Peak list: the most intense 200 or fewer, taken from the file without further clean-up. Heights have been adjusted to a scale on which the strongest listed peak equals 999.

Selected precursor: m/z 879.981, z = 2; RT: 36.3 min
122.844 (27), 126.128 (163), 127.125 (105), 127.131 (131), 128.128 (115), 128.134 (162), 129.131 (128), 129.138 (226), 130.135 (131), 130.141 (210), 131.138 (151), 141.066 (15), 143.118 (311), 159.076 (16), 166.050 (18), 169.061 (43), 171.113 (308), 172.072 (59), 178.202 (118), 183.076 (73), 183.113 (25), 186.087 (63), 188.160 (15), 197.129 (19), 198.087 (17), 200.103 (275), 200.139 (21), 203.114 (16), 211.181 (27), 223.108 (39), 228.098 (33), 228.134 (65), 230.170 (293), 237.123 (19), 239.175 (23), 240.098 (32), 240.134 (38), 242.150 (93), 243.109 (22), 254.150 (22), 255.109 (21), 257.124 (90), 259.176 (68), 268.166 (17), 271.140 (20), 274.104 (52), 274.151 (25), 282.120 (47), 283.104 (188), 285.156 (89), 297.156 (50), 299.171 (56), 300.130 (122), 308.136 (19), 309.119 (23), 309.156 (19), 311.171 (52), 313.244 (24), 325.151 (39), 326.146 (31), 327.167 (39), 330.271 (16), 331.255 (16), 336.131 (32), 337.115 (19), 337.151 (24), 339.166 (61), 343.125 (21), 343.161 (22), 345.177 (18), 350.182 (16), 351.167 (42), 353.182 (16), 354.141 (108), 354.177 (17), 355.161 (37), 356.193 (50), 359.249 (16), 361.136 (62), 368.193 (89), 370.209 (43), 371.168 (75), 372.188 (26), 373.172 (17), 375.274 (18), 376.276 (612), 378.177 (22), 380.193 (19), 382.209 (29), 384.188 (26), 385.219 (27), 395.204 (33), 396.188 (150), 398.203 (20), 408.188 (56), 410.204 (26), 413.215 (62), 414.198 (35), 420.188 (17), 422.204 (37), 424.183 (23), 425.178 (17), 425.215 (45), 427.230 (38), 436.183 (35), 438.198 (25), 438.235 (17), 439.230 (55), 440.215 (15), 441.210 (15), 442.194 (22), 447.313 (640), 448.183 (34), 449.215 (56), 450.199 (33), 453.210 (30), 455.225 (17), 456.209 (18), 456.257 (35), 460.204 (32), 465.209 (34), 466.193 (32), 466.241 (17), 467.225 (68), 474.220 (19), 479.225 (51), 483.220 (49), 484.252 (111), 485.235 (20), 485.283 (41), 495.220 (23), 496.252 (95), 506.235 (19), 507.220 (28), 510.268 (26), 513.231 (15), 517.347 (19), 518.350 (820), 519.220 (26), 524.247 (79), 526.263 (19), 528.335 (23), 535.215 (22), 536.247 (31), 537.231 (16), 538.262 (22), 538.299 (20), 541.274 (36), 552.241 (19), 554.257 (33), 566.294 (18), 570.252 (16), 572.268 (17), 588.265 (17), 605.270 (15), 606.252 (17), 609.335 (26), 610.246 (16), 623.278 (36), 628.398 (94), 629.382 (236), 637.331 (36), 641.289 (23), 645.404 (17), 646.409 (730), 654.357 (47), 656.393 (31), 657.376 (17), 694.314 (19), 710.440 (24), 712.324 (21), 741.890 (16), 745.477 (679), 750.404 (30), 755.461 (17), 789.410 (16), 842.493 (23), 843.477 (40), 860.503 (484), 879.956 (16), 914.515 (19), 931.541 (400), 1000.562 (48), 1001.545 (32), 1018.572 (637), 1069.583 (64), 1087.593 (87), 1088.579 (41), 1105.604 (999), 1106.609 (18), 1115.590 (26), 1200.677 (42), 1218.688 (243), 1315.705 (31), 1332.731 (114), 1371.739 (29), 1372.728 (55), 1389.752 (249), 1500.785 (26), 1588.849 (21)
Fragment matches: 1105.604: y9 | 518.350: y3 | 646.409: y4 | 745.477: y5 | 447.313: y2 | 1018.572: y8 | 376.276: y1 | 860.503: y6 | 931.541: y7 | 143.118: a2 | 171.113: b2 | 230.170: tag ion | 200.103: AQ internal | 1389.752: y12 | 1218.688: y10 | 629.382: y4-17 | 129.138: reporter | 130.141: reporter | 126.128: reporter | 128.134: reporter | 131.138: reporter | 130.135: reporter | 127.131: reporter | 129.131: reporter | 300.130: QGN internal | 128.128: reporter | 1332.731: y11 | 127.125: reporter | 628.398: y4-18 | 242.150: b3 | 257.124: AQG internal | 285.156: GNL internal | 1087.593: y9-18 | 524.247: b6-17 | 371.168: AQGN internal | 228.134: NL internal | 186.087: QG internal | 361.136: SSAD internal | 413.215: QGNL internal | 172.072: GN internal | 299.171: VAQ internal | 1372.728: y12-17 | 274.104: SAD internal | 356.193: VAQG internal | 1000.562: y8-18 | 654.357: b7 | 370.209: b4 | 1200.677: y10-18 | 1088.579: y9-17 | 843.477: y6-17 | 427.230: b5 | 541.274: b6 | 637.331: b7-17 | 414.198: ADVQ internal | 1001.545: y8-17 | 1315.705: y11-17 | 750.404: y13-18^2 | 1371.739: y12-18 | 1500.785: y13-17 | 410.204: b5-17 | 372.188: GNLS internal | 842.493: y6-18 | 343.161: DVQ internal | 200.139: NL-28 internal | 1588.849: y14 | 271.140: QAA internal | 914.515: y7-17 | 1106.609: y9+i | 373.172: SADV internal | 159.076: SA internal | 359.249: y1-17 | 353.182: b4-17 | 141.066: SA-18 internal
Call: AVAQGNLSSADVQAAK(tmt), 0.99
Formula: C71[13C]4H128N21[15N]O26
Theoretical neutral mass: 1757.9475 Da
Explained intensity: 74%
Bond coverage: 14 of 15
Species: Mus musculus
Neutral mass: 1757.947 Da

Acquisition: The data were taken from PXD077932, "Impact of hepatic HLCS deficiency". Source species: Mus musculus. Experimental condition: run type: fraction series; material: liver; genotype: Hlcs floxed; time: 24 h fasted; tmt mix: eGFP-injected control and iCre-injected Hlcs liver knockout; fraction: 11. Proteins were subjected to digestion with trypsin. Mass spectrometer: Orbitrap Fusion Lumos. Fragmentation method: HCD.